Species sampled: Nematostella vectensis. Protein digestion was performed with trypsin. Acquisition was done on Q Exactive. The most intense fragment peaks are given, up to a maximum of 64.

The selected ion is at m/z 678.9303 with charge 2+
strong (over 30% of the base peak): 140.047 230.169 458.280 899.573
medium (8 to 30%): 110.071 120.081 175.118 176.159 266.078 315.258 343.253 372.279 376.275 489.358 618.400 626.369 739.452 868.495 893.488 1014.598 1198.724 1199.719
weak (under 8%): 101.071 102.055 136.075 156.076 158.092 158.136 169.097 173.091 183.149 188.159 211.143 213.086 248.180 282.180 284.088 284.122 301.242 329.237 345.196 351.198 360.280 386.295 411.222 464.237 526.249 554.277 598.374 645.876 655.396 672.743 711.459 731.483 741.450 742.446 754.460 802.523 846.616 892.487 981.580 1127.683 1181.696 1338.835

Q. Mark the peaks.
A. 376.275 y1 | 489.358 y2 | 618.400 y3 | 731.483 y4 | 802.523 y5 | 899.573 y6 | 1014.598 y7 | 343.253 b1 | 458.280 b2 | 626.369 b4 | 739.452 b5 | 868.495 b6 | 981.580 b7 | 315.258 a1 | 598.374 a4 | 711.459 a5 | 169.097 PA internal | 213.086 DP internal | 282.180 PAI internal | 284.122 DPA internal | 411.222 PAIE internal | 102.055 immonium E | 230.169 whole tag

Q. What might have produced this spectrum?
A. (tmt)-LDPAIELK(tmt), almost certain

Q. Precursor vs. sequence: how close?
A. The expected m/z is 678.9288, making the error +2.2 ppm.

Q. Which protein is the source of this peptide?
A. MSP domain-containing protein (NEMVEDRAFT_v1g111113, A7SAN7), residues 10 to 17.

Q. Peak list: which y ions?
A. y1, y2, y3, y4, y5, y6 and y7.